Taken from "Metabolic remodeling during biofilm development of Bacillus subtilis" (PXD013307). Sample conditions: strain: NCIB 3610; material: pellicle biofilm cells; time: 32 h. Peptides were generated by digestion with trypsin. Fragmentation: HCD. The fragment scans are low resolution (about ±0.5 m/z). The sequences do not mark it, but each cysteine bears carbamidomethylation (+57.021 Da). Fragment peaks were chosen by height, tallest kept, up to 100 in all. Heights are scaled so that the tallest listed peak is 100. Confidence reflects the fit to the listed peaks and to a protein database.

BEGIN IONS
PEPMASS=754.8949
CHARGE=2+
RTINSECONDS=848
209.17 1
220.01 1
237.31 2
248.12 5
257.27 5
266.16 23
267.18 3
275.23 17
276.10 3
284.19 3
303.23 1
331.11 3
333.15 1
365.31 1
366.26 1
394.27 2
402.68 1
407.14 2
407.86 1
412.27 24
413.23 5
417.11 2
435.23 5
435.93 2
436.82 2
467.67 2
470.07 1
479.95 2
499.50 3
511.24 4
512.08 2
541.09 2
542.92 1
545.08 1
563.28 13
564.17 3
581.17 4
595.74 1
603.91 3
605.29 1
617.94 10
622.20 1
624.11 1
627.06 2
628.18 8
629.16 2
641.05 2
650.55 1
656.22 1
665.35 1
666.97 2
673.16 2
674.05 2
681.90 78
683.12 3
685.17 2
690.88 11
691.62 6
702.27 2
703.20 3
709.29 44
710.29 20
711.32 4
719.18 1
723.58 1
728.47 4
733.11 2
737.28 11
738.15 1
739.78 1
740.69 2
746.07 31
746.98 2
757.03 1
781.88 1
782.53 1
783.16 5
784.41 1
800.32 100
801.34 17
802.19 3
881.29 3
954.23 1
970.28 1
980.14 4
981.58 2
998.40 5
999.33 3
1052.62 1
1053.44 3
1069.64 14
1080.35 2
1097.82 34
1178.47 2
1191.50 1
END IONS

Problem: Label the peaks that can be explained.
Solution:
y2-H2O 257.27
y2 275.23
b3 331.11
y3-H2O 394.27
y3 412.27
y3 isotope 413.23
y4 511.24
b12(2+) 617.94
b6 628.18
b6 isotope 629.16
b13(2+) 681.90
y6 709.29
y6 isotope 710.29
parent-H2O(2+) 746.07
b8-NH3 783.16
b8 800.32
b8 isotope 801.34
b10 998.40
b10 isotope 999.33
a11 1069.64

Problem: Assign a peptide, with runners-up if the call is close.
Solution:
- RSSPAEGDPTVHKK - 99%

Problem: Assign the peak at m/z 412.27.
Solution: For m/z 412.27, the assignment is y3: the last 3 residues (HKK), charge 1+.

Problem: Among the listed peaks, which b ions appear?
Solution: b3, b6, b8, b10, b12 and b13.

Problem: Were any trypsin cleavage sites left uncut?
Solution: Missed cleavages: 2; C-terminal to R1 and K13.